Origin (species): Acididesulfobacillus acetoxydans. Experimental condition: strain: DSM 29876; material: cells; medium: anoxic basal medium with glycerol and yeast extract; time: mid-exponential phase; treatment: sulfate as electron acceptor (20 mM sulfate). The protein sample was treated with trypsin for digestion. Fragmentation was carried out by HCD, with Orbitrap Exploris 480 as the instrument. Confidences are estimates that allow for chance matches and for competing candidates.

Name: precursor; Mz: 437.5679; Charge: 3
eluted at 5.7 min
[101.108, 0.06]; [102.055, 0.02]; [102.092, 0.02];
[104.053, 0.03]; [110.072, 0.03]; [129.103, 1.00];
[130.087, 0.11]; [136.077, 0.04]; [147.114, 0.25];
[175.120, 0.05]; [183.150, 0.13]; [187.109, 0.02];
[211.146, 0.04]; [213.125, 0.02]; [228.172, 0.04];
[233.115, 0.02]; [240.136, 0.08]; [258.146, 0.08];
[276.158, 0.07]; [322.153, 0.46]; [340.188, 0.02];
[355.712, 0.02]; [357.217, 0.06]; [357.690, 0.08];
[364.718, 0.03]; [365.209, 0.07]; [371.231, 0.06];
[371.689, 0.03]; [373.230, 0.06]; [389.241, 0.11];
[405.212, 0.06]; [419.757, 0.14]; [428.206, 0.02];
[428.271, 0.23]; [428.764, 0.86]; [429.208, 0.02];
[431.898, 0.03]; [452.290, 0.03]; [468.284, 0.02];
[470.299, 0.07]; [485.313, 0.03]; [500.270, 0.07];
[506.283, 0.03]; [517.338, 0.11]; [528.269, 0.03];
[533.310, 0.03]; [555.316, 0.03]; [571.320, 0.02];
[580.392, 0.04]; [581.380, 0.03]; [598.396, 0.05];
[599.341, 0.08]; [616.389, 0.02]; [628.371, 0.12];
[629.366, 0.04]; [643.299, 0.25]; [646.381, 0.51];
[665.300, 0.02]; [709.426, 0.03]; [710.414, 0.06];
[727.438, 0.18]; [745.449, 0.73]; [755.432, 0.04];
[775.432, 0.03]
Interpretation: ANNHVEIKTER, probability 90%
Modified residues: none | Elemental formula: C54H91N19O19 | Monoisotopic mass: 1309.6739 Da | Mass error: +6.1 ppm | Cleavages seen: 6 of 10 | Source protein: 4Fe-4S ferredoxin-type iron-sulfur binding domain profile (DEACI_0620, A0A8S0WLE8) | Taxon: Acididesulfobacillus acetoxydans | Neutral mass: 1309.682 Da | Residues the ladder does not order: A1-N3, H4-V5, T9-E10
Identified fragments: y5+ at 646.381 | y5-H2O+ at 628.371 | y4-H2O++ at 258.146 | imm K at 101.108 | y3+ at 405.212 | y1+ at 175.120 | y5-NH3+ at 629.366 | y8++ at 506.283 | y4+ at 533.310 | imm H at 110.072 | y6+ at 775.432 | p-NH3+++ at 431.898 | b6+ at 665.300 | imm E at 102.055